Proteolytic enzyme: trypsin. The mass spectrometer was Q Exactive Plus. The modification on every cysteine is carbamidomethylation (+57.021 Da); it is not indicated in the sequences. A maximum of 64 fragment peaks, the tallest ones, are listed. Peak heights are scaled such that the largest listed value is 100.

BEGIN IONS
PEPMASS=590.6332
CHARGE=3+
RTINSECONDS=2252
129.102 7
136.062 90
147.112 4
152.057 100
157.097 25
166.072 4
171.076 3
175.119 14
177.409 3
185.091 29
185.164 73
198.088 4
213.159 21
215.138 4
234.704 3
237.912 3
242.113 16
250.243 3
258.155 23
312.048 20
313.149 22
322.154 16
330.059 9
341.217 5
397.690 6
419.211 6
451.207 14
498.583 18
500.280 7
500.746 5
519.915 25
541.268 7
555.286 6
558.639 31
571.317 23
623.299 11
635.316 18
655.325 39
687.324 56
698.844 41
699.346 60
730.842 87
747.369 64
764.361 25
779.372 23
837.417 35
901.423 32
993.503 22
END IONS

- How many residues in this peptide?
  Number of residues: 17.

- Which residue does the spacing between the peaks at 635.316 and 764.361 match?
  They sit 129.045 apart, and that matches glutamate (E) (residue mass 129.043).

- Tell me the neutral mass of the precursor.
  M = (m/z − 1.00728) × 3 = 1768.878 Da.

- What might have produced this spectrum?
  IVPSGASTGVHEALEM(+15.99)R (confident)

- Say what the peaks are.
    175.119 y1
  185.164 a2
  213.159 b2
  242.113 PSG internal
  258.155 y2-CH4SO
  313.149 PSGA internal
  322.154 y2
  419.211 y7-CH4SO^2+
  451.207 y7^2+
  500.280 y4-CH4SO
  500.746 y8^2+
  519.915 y15^3+
  571.317 y5-CH4SO
  623.299 y11^2+
  635.316 y5
  655.325 y13-CH4SO^2+
  687.324 y13^2+
  698.844 y14-CH4SO^2+
  699.346 y14-CH4SO^2+ iso1
  730.842 y14^2+
  747.369 y15-CH4SO^2+
  764.361 y6
  779.372 y15^2+
  837.417 y7-CH4SO
  901.423 y7
  993.503 y9-CH4SO